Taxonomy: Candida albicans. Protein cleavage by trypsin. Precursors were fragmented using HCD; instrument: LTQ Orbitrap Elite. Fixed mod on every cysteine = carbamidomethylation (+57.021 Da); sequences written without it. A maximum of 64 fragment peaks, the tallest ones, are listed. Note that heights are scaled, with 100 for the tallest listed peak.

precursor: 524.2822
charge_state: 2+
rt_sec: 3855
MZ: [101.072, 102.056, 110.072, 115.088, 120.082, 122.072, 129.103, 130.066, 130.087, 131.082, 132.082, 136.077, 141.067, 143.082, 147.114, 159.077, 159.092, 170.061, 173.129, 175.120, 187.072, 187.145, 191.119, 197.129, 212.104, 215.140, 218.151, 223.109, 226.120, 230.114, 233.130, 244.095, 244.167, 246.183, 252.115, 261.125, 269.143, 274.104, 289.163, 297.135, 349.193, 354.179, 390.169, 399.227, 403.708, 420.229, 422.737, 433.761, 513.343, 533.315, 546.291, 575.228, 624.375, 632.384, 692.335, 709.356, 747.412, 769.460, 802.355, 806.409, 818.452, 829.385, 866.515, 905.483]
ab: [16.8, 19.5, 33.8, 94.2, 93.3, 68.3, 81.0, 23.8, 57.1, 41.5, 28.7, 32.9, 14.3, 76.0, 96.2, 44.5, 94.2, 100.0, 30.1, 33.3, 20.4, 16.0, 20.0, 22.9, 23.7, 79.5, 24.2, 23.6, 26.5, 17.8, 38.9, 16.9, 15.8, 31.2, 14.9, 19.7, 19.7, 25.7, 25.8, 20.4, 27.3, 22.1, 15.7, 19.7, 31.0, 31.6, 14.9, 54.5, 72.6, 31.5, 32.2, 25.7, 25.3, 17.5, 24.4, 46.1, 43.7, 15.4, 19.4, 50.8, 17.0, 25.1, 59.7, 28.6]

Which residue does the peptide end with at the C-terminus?
Lysine [K].

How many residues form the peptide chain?
The peptide is 11 residues long.

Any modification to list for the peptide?
No, there is none to report.

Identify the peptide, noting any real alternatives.
AASADVLAMAK (high)

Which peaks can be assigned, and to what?
147.114  y1
115.088  a2
129.103  y1-H2O
143.082  b2
130.087  y1-NH3
747.412  y7
420.229  y4
533.315  y5
905.483  y9
349.193  y3
274.104  int(SAD)
218.151  y2
212.104  b3-H2O
399.227  int(ADVL)
230.114  b3
632.384  y6
818.452  y8

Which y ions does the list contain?
y1, y2, y3, y4, y5, y6, y7, y8 and y9.